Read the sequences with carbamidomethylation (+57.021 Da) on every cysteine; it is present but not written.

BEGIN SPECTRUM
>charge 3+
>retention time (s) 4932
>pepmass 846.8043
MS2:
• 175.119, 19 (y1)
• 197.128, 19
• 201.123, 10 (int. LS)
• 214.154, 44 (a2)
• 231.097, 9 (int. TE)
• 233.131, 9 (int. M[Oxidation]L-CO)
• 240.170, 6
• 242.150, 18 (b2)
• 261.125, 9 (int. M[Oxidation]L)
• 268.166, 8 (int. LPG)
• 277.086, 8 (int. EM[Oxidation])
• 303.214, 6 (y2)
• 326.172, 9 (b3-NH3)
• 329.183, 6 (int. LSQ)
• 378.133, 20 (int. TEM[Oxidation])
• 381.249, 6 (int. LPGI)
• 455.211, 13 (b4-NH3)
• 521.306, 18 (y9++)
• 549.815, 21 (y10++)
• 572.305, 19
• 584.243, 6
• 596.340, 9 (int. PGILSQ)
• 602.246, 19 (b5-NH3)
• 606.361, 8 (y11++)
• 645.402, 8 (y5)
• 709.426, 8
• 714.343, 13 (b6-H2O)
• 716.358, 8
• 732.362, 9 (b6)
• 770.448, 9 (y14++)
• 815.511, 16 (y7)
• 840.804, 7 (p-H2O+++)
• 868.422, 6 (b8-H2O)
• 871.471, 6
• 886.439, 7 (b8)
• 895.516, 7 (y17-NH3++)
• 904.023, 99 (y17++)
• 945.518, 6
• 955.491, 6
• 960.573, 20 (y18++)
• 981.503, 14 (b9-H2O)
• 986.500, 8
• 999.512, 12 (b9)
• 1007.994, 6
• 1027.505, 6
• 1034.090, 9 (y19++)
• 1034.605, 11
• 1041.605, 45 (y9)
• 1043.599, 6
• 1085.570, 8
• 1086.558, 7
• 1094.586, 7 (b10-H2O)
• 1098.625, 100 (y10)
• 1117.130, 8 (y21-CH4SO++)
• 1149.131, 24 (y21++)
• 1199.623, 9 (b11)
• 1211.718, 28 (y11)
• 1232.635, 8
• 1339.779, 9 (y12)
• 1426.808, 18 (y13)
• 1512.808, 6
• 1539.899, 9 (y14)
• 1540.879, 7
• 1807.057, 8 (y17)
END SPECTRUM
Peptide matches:
1. QITEM[Oxidation]LPGILSQLGPEGLTQLKR (99%)
Mods: oxidation on M5 | Molecular formula: C111H192N30O35S | Error: +0.9 ppm | Intensity explained: 83% | Bonds covered: 15 of 22 | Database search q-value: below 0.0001 | Source protein: Transcription factor BTF3 (100114193, A0A7M7GC88) | Residues: 93-115 | Organism: Nasonia vitripennis | Measured neutral mass: 2537.391 Da

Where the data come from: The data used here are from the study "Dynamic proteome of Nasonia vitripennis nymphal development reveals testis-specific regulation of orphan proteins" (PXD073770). Source organism: Nasonia vitripennis. Protein digestion was performed with trypsin. The data come from Q Exactive HF.